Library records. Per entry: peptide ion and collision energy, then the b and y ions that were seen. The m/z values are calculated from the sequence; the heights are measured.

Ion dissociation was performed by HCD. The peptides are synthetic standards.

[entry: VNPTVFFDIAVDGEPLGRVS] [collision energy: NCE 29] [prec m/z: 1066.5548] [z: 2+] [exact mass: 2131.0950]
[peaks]
(214.1186 283) b2 | (412.2191 163) b4 | (418.2408 224) y4 | (511.2875 263) b5 | (628.3777 978) y6 | (658.3559 164) b6 | (757.4203 71) y7 | (805.4243 133) b7 | (814.4418 700) y8 | (920.4512 105) b8
(929.4687 692) y9 | (959.9991 923) y18++ | (1028.5371 584) y10 | (1033.5353 116) b9 | (1099.5742 963) y11 | (1104.5724 125) b10 | (1203.6409 52) b11 | (1212.6583 409) y12 | (1327.6852 537) y13 | (1474.7537 520) y14
(1621.8220 1000) y15 | (1720.8905 154) y16 | (1918.9908 63) y18

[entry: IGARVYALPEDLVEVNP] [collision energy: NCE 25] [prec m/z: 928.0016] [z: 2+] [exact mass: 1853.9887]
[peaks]
(116.0706 74) y1 | (230.1135 451) y2 | (329.1819 83) y3 | (593.3168 435) b11++ | (649.8588 358) b12++ | (699.3930 454) b13++ | (731.4199 170) b7 | (763.9143 1000) b14++ | (813.4485 292) b15++ | (844.5040 815) b8
(870.4700 276) b16++ | (1185.6262 180) b11 | (1298.7103 123) b12 | (1397.7787 273) b13 | (1526.8213 310) b14 | (1625.8898 252) b15

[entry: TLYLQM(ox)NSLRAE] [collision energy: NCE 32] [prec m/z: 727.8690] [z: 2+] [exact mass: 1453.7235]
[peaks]
(148.0604 33) y1 | (215.1390 1000) b2 | (219.0975 48) y2 | (375.1987 262) y3 | (378.2024 568) b3 | (418.7002 12) y7++ | (482.7295 103) y8++ | (488.2827 126) y4 | (491.2864 52) b4 | (539.2715 67) y9++
(575.3148 155) y5 | (618.8239 5) b10++ | (619.3450 13) b5 | (620.8032 52) y10++ | (677.3452 4) y11++ | (689.3577 268) y6 | (766.3804 6) b6 | (836.3931 312) y7 | (964.4517 369) y8 | (1077.5358 253) y9
(1236.6405 4) b10 | (1240.5990 188) y10 | (1353.6831 4) y11

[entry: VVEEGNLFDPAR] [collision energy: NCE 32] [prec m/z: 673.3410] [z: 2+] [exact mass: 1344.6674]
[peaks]
(175.1190 168) y1 | (199.1441 319) b2 | (328.1867 150) b3 | (343.2088 1000) y3 | (457.2293 49) b4 | (458.2358 182) y4 | (605.3042 320) y5 | (718.3882 158) y6 | (832.4312 96) y7 | (889.4526 427) y8
(1018.4952 329) y9 | (1147.5378 469) y10

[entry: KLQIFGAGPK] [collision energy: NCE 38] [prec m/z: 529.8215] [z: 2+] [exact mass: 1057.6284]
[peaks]
(147.1128 137) y1 | (242.1863 166) b2 | (244.1656 661) y2 | (288.6606 23) y6++ | (301.1870 1000) y3 | (315.7023 7) b5++ | (345.2027 5) y7++ | (370.2449 124) b3 | (372.2242 336) y4 | (429.2456 753) y5
(483.3289 39) b4 | (576.3140 952) y6 | (687.4188 55) b6 | (689.3981 553) y7 | (758.4559 11) b7 | (815.4774 41) b8 | (817.4567 505) y8 | (912.5302 22) b9 | (930.5407 418) y9

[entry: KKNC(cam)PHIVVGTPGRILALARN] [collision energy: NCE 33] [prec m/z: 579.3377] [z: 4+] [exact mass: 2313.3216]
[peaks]
(129.1022 809) b2++ | (133.0608 240) y1 | (186.1237 16) b3++ | (257.1972 36) b2 | (289.1619 16) y2 | (360.1990 19) y3 | (383.1949 525) b6++ | (439.7369 298) b7++ | (473.2831 32) y4 | (489.2711 151) b8++
(531.2708 34) b4 | (538.8053 52) b9++ | (540.8354 149) y10++ | (544.3202 54) y5 | (563.0090 57) y16+++ | (567.3160 12) b10++ | (591.3593 58) y11++ | (595.3600 100) y17+++ | (617.8399 16) b11++ | (619.8701 446) y12++
(628.3235 16) b5 | (648.7035 26) y18+++ | (657.4042 44) y6 | (669.4042 707) y13++ | (686.7178 81) y19+++ | (718.9384 1000) y14++ | (729.4161 181) y20+++ | (765.3824 122) b6 | (775.4805 293) y15++ | (844.0099 45) y16++
(878.4665 18) b7 | (892.5363 137) y17++ | (972.5516 27) y18++ | (1029.5731 18) y19++

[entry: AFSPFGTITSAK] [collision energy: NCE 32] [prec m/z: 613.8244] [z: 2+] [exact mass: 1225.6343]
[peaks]
(147.1128 60) y1 | (218.1499 32) y2 | (219.1128 524) b2 | (305.1819 70) y3 | (306.1448 182) b3 | (403.1976 38) b4 | (406.2296 153) y4 | (412.7292 28) y8++ | (461.2556 1000) y9++ | (504.7717 259) y10++
(519.3137 92) y5 | (550.2660 8) b5 | (607.2875 6) b6 | (620.3614 97) y6 | (677.3828 691) y7 | (824.4512 566) y8 | (921.5040 719) y9 | (1008.5360 387) y10 | (1155.6045 4) y11

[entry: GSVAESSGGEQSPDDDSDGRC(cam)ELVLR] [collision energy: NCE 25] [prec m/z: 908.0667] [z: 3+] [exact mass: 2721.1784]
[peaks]
(145.0608 17) b2 | (175.1190 39) y1 | (244.1292 240) b3 | (288.2030 9) y2 | (315.1663 279) b4 | (387.2714 7) y3 | (444.2089 166) b5 | (500.3555 22) y4 | (501.7793 86) y8++ | (531.2409 80) b6
(559.2928 10) y9++ | (602.8088 77) y10++ | (618.2729 52) b7 | (629.3981 8) y5 | (660.3223 99) y11++ | (675.2944 33) b8 | (717.8357 96) y12++ | (732.3159 26) b9 | (775.3492 24) y13++ | (789.4287 7) y6
(823.8755 452) y14++ | (861.3585 42) b10 | (867.3916 418) y15++ | (931.4209 252) y16++ | (989.4171 34) b11 | (995.9422 139) y17++ | (1002.5513 77) y8 | (1024.4529 354) y18++ | (1052.9636 749) y19++ | (1076.4491 36) b12
(1096.4796 639) y20++ | (1139.9957 1000) y21++ | (1204.5170 505) y22++ | (1240.0355 309) y23++ | (1289.5697 11) y24++ | (1319.6372 24) y11 | (1434.6642 10) y12

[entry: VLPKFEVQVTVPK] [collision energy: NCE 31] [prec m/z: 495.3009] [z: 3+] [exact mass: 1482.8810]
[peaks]
(147.1128 78) y1 | (213.1598 381) b2 | (222.6445 5) y4++ | (244.1656 1000) y2 | (272.1787 11) y5++ | (336.2080 9) y6++ | (343.2340 81) y3 | (357.7129 6) b6++ | (385.7422 5) y7++ | (444.2816 138) y4
(523.7977 2) y9++ | (543.3501 141) y5 | (587.8452 120) y10++ | (636.3715 609) y11++ | (671.4086 79) y6 | (692.9136 24) y12++ | (714.4185 38) b6 | (770.4771 43) y7 | (813.4869 17) b7 | (899.5197 49) y8
(941.5455 11) b8 | (1046.5880 171) y9 | (1141.6616 4) b10 | (1174.6830 11) y10

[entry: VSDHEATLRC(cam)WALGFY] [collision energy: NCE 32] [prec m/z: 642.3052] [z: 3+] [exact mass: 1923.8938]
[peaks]
(182.0812 1000) y1 | (187.1077 15) b2 | (329.1496 229) y2 | (386.1711 42) y3 | (439.1936 65) b4 | (499.2551 21) y4 | (505.2567 29) b9++ | (568.2361 100) b5 | (585.2720 128) b10++ | (639.2733 40) b6
(678.3117 326) b11++ | (713.8303 775) b12++ | (740.3210 27) b7 | (756.3715 57) y6 | (770.3723 237) b13++ | (798.8830 789) b14++ | (853.4050 16) b8 | (872.4172 92) b15++ | (1009.5061 17) b9 | (1169.5367 10) b10
(1426.6532 17) b12 | (1596.7588 16) b14